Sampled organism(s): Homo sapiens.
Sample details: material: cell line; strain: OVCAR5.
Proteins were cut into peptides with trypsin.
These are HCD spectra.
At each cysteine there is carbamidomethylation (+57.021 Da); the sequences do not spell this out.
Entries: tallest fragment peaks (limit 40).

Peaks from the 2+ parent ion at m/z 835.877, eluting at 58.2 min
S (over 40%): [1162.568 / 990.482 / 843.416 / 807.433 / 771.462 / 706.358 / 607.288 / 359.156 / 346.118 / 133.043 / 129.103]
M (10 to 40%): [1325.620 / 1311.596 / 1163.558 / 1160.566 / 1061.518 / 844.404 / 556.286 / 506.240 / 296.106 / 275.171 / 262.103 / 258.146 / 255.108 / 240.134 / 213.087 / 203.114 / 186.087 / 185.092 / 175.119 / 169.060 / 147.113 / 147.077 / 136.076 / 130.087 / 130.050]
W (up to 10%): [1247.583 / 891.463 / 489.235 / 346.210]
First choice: ANCYTAFHVTCAQK
Confidence in the match: very high
PTMs: only the fixed ones
Monoisotopic mass: 1669.7341 Da
Matched intensity: 59%
Neutral mass: 1669.739 Da
Order taken from the database: A1-N2
Labelled peaks:
* 129.103 = y1-H2O+
* 130.087 = y1-NH3+
* 133.043 = immonium C(cam)
* 136.076 = immonium Y
* 147.113 = y1+
* 169.060 = b2-NH3+
* 186.087 = b2+
* 258.146 = y2-NH3+
* 275.171 = y2+
* 346.118 = b3+
* 346.210 = y3+
* 506.240 = y4+
* 607.288 = y5+
* 706.358 = y6+
* 843.416 = y7+
* 990.482 = y8+
* 1061.518 = y9+
* 1162.568 = y10+
* 1325.620 = y11+